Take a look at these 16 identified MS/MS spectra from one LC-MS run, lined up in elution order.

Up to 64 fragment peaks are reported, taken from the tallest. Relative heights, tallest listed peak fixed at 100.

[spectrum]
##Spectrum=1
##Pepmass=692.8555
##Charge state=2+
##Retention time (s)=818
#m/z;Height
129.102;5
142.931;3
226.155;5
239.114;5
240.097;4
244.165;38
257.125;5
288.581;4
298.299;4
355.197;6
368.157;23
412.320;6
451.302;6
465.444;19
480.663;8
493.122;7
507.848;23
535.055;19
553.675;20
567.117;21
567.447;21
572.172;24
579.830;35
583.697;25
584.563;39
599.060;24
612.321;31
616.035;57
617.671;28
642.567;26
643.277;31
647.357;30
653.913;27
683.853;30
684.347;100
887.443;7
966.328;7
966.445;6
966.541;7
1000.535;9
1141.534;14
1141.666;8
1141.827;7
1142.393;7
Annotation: 129.102 = y1-H2O, 226.155 = y2-H2O, 239.114 = b2-H2O, 240.097 = b2-NH3, 244.165 = y2, 257.125 = b2, 355.197 = y3-H2O, 368.157 = b3-NH3, 683.853 = precursor-H2O++, 684.347 = precursor-NH3++, 887.443 = y7, 1000.535 = y8, 1141.534 = b9
Proposed peptide: QQQLQKEEEPK [90%]
Elemental formula: C58H97N17O22
Bond coverage: 4 of 10
Observed mass: 1383.696 Da

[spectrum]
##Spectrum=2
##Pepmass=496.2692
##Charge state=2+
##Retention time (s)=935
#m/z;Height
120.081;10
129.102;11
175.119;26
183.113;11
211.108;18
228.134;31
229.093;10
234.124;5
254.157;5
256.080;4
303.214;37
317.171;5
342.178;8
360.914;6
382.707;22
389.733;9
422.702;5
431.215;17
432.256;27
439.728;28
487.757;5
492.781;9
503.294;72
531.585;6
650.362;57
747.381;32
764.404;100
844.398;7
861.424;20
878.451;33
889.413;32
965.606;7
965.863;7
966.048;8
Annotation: 120.081 = imm. F, 175.119 = y1, 211.108 = b2-NH3, 228.134 = b2, 229.093 = internal NN, 303.214 = y2, 317.171 = y5-NH3++, 342.178 = b3, 382.707 = y6++, 431.215 = y7-NH3++, 432.256 = y3, 439.728 = y7++, 487.757 = precursor-NH3++, 503.294 = y4, 650.362 = y5, 747.381 = y6-NH3, 764.404 = y6, 861.424 = y7-NH3, 878.451 = y7
Proposed peptide: LNNFAEKR [99%]
Elemental formula: C43H70N14O13
Bond coverage: 7 of 7
Observed mass: 990.524 Da

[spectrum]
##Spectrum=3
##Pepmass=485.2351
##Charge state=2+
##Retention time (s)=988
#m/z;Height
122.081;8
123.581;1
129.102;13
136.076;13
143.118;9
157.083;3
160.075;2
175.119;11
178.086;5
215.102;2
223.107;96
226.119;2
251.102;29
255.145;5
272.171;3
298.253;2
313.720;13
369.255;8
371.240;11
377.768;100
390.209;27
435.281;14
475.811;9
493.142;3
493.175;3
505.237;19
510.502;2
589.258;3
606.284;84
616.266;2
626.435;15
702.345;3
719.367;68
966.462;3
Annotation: 136.076 = imm. Y, 175.119 = y1, 223.107 = a2, 251.102 = b2, 390.209 = y3, 505.237 = y4, 589.258 = y5-NH3, 606.284 = y5, 702.345 = y6-NH3, 719.367 = y6
Proposed peptide: SYITDSQR [99%]
Elemental formula: C40H64N12O16
Bond coverage: 5 of 7
Observed mass: 968.456 Da

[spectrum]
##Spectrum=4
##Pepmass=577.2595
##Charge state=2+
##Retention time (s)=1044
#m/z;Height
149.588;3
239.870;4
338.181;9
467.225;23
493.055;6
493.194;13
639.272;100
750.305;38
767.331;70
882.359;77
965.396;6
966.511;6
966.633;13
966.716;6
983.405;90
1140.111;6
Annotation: 338.181 = y2, 467.225 = y3, 639.272 = y5, 750.305 = y6-NH3, 767.331 = y6, 882.359 = y7, 965.396 = y8-H2O, 983.405 = y8
Proposed peptide: GLTDQGDEYR [99%]
Elemental formula: C47H72N14O20
Bond coverage: 6 of 9
Observed mass: 1152.504 Da

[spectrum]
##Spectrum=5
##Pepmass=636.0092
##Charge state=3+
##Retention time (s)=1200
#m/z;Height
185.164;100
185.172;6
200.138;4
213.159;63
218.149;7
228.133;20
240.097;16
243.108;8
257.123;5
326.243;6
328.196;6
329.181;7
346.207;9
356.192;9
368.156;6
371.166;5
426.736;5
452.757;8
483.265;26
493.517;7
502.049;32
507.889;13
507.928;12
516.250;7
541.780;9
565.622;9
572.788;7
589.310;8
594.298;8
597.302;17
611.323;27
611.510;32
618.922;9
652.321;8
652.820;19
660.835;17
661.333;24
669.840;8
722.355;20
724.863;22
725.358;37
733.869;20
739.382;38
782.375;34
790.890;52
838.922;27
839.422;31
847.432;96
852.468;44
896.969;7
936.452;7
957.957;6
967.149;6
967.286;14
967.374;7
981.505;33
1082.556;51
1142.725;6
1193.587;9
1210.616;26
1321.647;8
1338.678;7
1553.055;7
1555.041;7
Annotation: 185.164 = a2, 200.138 = y2-H2O, 213.159 = b2, 218.149 = y2, 228.133 = internal LN, 243.108 = internal NQ, 257.123 = internal QQ, 326.243 = b3, 328.196 = y3-H2O, 329.181 = y3-NH3, 346.207 = y3, 356.192 = internal LNQ, 371.166 = internal NQQ, 426.736 = y7++, 483.265 = y4, 541.780 = y9++, 594.298 = y5-NH3, 597.302 = y10-NH3++, 611.323 = y5, 660.835 = y11-H2O++, 661.333 = y11-NH3++, 669.840 = y11++, 722.355 = y6-NH3, 724.863 = y12-H2O++, 725.358 = y12-NH3++, 733.869 = y12++, 739.382 = y6, 782.375 = y13-NH3++, 790.890 = y13++, 838.922 = y14-NH3++, 839.422 = y14-NH3++ M+1, 847.432 = y14++, 852.468 = y7, 896.969 = y15++, 981.505 = y8, 1082.556 = y9, 1193.587 = y10-NH3, 1210.616 = y10, 1321.647 = y11-NH3, 1338.678 = y11
Proposed peptide: LVLNQQQTELQQHQAK [99%]
Elemental formula: C81H136N26O27
Bond coverage: 14 of 15
Observed mass: 1905.006 Da

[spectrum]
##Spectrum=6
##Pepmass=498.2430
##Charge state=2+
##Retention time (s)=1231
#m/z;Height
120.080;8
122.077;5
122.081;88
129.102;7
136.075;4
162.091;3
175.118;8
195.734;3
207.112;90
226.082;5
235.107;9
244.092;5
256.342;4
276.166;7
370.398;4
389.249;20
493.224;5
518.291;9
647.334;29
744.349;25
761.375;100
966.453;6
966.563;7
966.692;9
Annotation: 120.080 = imm. F, 175.118 = y1, 207.112 = a2, 226.082 = internal NE-H2O, 235.107 = b2, 244.092 = internal NE, 276.166 = y2, 389.249 = y3, 518.291 = y4, 647.334 = y5, 744.349 = y6-NH3, 761.375 = y6
Proposed peptide: SFNEELTR [99%]
Elemental formula: C42H66N12O16
Bond coverage: 6 of 7
Observed mass: 994.471 Da

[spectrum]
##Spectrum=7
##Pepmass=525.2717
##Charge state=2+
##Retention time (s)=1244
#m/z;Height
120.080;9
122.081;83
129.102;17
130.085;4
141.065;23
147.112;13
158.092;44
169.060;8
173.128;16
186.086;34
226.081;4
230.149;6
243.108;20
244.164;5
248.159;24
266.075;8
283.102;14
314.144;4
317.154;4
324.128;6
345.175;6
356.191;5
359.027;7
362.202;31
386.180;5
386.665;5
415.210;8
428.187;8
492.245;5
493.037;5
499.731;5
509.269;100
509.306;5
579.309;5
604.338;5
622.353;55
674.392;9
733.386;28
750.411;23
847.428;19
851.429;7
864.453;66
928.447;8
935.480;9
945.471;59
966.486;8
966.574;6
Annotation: 120.080 = imm. F, 129.102 = y1-H2O, 130.085 = y1-NH3, 147.112 = y1, 158.092 = a2, 169.060 = b2-NH3, 186.086 = b2, 230.149 = y2-H2O, 243.108 = internal NQ, 248.159 = y2, 283.102 = b3-NH3, 314.144 = internal ANQ, 345.175 = y3-NH3, 356.191 = internal NQI, 362.202 = y3, 428.187 = b4, 492.245 = y4-NH3, 509.269 = y4, 604.338 = y5-H2O, 622.353 = y5, 733.386 = y6-NH3, 750.411 = y6, 847.428 = y7-NH3, 864.453 = y7
Proposed peptide: NANQIFNTK [99%]
Elemental formula: C45H72N14O15
Bond coverage: 7 of 8
Observed mass: 1048.529 Da

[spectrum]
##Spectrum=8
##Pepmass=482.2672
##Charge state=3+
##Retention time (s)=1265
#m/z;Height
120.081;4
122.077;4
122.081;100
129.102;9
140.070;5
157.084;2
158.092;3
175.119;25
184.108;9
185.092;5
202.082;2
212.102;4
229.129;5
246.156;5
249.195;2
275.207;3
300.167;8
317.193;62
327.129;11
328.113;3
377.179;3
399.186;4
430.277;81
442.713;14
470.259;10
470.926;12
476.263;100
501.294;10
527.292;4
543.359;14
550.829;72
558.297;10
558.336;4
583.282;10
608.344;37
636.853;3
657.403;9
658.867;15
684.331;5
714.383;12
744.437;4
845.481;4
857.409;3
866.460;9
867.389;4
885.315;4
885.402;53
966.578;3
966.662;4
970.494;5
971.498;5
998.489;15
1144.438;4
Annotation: 158.092 = y1-NH3, 175.119 = y1, 202.082 = internal SN, 212.102 = b2-H2O, 229.129 = y2-NH3, 246.156 = y2, 300.167 = y3-NH3, 317.193 = y3, 327.129 = b3-H2O, 328.113 = b3-NH3, 430.277 = y4, 442.713 = b8-H2O++, 476.263 = precursor-H2O+++, 501.294 = y9++, 543.359 = y5, 550.829 = y10++, 583.282 = b5-NH3, 608.344 = y11++, 657.403 = y6, 658.867 = y12++, 684.331 = b6-NH3, 744.437 = y7, 845.481 = y8, 885.402 = b8-NH3, 998.489 = b9-NH3
Proposed peptide: QTDVRTSNILAAR [99%]
Elemental formula: C59H105N21O21
Bond coverage: 12 of 12
Observed mass: 1443.780 Da

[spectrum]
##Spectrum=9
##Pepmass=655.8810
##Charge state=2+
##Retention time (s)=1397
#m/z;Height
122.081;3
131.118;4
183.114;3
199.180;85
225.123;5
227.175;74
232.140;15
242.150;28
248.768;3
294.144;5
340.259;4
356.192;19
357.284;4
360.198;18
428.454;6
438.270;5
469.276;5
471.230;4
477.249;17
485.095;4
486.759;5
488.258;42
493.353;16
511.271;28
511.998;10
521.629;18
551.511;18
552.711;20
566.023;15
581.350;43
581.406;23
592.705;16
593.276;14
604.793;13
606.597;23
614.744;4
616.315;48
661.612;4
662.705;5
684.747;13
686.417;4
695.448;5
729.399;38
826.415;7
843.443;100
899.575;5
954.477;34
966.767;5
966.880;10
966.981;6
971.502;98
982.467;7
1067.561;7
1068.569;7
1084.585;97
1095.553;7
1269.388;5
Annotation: 199.180 = a2, 227.175 = b2, 232.140 = y2, 242.150 = internal IQ, 340.259 = b3, 356.192 = internal IQN, 360.198 = y3, 469.276 = internal IIQN, 471.230 = y4-NH3, 488.258 = y4, 616.315 = y5, 695.448 = b6, 729.399 = y6, 826.415 = y7-NH3, 843.443 = y7, 954.477 = y8-NH3, 971.502 = y8, 1067.561 = y9-NH3, 1068.569 = y9-NH3 M+1, 1084.585 = y9
Proposed peptide: IIIQNLQQQGR [99%]
Elemental formula: C56H99N19O17
Bond coverage: 8 of 10
Observed mass: 1309.747 Da

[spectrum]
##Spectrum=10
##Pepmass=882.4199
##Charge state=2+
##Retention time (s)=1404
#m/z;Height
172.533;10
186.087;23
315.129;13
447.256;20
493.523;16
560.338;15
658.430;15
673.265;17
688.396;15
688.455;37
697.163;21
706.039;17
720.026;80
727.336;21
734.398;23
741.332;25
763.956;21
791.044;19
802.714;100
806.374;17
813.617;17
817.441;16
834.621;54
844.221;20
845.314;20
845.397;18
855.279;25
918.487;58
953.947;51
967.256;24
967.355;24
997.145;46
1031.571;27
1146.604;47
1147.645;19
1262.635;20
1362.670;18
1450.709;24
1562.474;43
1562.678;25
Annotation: 186.087 = b2, 315.129 = b3, 447.256 = y4, 560.338 = y5, 688.396 = y6, 817.441 = y7, 918.487 = y8, 1031.571 = y9, 1146.604 = y10, 1362.670 = y12
Proposed peptide: ANESTDDLTEQITQAK [99%]
Elemental formula: C71H118N20O32
Bond coverage: 10 of 15
Observed mass: 1762.825 Da

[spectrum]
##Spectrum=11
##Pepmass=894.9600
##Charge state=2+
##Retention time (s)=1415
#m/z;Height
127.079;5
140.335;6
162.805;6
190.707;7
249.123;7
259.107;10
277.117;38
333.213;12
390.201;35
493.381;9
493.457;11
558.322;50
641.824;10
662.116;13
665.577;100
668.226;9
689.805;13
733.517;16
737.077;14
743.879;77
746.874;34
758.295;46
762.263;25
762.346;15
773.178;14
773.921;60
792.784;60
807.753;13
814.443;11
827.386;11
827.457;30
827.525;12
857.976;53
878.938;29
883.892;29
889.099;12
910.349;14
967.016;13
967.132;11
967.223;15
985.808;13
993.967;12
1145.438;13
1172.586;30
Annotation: 249.123 = a2, 259.107 = b2-H2O, 277.117 = b2, 333.213 = y3, 390.201 = b3, 558.322 = y5, 641.824 = y11-H2O++, 814.443 = y7, 1172.586 = y10
Proposed peptide: EFLVQTQEQQPQSVK [90%]
Elemental formula: C78H125N21O27
Bond coverage: 6 of 14
Observed mass: 1787.905 Da

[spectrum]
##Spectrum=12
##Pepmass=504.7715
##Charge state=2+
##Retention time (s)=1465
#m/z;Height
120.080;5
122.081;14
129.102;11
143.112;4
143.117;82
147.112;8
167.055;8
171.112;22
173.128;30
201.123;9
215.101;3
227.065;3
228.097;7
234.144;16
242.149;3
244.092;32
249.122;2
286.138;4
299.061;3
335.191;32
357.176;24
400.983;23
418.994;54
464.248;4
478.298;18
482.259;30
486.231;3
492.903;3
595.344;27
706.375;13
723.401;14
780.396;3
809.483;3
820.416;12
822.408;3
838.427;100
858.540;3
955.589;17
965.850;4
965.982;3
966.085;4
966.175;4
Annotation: 120.080 = imm. F, 129.102 = y1-H2O, 143.117 = a2, 147.112 = y1, 171.112 = b2, 215.101 = internal VD, 234.144 = y2, 242.149 = internal QL, 244.092 = internal DQ, 249.122 = internal FT, 286.138 = b3, 335.191 = y3, 357.176 = internal DQL, 464.248 = y4-H2O, 482.259 = y4, 595.344 = y5, 706.375 = y6-NH3, 723.401 = y6, 820.416 = y7-H2O, 838.427 = y7
Proposed peptide: AVDQLFTSK [99%]
Elemental formula: C45H73N11O15
Bond coverage: 7 of 8
Observed mass: 1007.528 Da

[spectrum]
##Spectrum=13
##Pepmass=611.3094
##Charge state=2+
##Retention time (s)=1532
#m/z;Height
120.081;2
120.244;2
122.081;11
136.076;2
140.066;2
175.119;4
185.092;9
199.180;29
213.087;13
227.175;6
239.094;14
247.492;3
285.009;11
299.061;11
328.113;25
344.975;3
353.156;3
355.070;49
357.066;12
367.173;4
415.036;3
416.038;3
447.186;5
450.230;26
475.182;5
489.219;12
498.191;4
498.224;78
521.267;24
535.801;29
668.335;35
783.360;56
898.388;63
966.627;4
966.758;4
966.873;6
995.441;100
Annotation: 120.081 = imm. F, 175.119 = y1, 185.092 = internal PD-CO, 199.180 = a2, 213.087 = internal PD, 227.175 = b2, 328.113 = internal PDD, 450.230 = y4, 475.182 = internal PDDF, 489.219 = y9-H2O++, 498.224 = y9++, 521.267 = y5, 668.335 = y6, 783.360 = y7, 898.388 = y8, 995.441 = y9
Proposed peptide: LLPDDFASTSR [99%]
Elemental formula: C53H84N14O19
Bond coverage: 7 of 10
Observed mass: 1220.604 Da

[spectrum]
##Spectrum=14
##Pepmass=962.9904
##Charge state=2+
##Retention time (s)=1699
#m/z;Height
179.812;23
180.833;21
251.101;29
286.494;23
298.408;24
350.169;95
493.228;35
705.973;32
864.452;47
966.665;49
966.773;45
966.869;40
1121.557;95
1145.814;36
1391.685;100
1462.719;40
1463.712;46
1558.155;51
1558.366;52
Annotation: 251.101 = b2, 350.169 = b3, 864.452 = y8, 1121.557 = y10, 1391.685 = y13, 1462.719 = y14, 1463.712 = y14 M+1
Proposed peptide: SYVLAGNVQEPVFTTGSR [90%]
Elemental formula: C85H133N23O28
Bond coverage: 6 of 17
Observed mass: 1923.966 Da

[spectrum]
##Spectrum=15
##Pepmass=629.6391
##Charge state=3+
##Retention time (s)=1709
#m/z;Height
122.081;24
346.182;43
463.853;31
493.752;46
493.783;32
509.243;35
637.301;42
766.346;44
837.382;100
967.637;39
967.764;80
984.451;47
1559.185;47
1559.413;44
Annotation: 346.182 = y3, 509.243 = y4, 637.301 = y5, 766.346 = y6, 837.382 = y7, 984.451 = y8
Proposed peptide: QTVFTPTQFAEQYGNR [90%]
Elemental formula: C84H123N23O27
Bond coverage: 6 of 15
Observed mass: 1885.895 Da

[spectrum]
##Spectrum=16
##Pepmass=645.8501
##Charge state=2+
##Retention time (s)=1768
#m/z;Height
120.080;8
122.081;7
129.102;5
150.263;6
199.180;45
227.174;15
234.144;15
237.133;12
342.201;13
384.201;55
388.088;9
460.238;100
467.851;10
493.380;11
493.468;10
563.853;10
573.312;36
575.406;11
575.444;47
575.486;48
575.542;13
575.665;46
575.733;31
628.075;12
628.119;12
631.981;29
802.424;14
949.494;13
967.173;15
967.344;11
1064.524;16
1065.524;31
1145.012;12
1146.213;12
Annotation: 120.080 = imm. F, 129.102 = y1-H2O, 199.180 = a2, 227.174 = b2, 234.144 = y2, 342.201 = b3, 460.238 = y4, 802.424 = y7, 949.494 = y8, 1064.524 = y9
Proposed peptide: LLDFTQIPESK [99%]
Elemental formula: C59H95N13O19
Bond coverage: 5 of 10
Observed mass: 1289.686 Da

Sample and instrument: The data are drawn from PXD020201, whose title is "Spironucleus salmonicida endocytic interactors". Biological source: Spironucleus salmonicida. Conditions of this sample: extract: native anti-HA co-immunoprecipitation eluate. Proteins were proteolysed with trypsin. These spectra were measured on Orbitrap Fusion Lumos.